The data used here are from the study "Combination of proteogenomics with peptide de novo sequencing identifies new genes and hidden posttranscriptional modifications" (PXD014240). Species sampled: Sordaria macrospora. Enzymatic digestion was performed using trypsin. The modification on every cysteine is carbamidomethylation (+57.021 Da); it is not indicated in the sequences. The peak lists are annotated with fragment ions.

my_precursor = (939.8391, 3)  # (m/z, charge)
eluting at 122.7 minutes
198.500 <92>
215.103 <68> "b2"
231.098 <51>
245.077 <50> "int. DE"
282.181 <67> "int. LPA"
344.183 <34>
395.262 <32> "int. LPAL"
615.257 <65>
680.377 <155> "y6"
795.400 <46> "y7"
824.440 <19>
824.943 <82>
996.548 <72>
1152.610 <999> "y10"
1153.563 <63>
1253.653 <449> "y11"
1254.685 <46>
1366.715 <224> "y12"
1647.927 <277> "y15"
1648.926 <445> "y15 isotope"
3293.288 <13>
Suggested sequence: VDEEAGLLTELPALLTPFLDHSPAIR (confidence 0.60)